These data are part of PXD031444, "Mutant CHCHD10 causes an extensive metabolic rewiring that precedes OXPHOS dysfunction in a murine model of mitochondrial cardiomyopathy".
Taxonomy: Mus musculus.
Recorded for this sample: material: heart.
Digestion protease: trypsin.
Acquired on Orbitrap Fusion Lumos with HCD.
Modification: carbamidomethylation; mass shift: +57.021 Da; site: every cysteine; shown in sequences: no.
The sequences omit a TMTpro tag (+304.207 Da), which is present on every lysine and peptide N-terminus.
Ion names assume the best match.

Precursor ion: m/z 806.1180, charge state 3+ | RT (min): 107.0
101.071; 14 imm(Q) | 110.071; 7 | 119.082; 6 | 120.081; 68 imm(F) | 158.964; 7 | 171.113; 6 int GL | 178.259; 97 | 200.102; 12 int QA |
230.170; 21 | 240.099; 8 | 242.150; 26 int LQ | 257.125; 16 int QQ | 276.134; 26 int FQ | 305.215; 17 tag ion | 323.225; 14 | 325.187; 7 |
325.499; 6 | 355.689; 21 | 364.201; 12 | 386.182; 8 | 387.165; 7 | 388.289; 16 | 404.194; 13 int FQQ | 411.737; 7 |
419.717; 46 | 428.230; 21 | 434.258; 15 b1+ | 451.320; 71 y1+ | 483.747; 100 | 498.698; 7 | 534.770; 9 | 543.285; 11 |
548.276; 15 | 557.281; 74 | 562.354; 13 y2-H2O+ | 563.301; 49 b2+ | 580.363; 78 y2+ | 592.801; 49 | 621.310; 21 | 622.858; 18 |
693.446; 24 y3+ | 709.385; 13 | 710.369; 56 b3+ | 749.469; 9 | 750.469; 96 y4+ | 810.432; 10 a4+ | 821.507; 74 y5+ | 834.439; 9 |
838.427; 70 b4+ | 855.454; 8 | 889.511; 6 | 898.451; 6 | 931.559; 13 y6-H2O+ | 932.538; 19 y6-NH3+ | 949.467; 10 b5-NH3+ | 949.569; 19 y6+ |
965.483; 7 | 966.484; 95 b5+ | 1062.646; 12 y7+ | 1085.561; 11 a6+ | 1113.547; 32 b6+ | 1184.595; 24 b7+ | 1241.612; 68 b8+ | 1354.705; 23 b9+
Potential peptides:
#1 EEFQQFAGLLQAGIEK (99%)
Error: +1.1 ppm
Explained intensity: 62%
Bond coverage: 15 of 15
Measured neutral mass: 2415.332 Da
Stretches of unproven order: none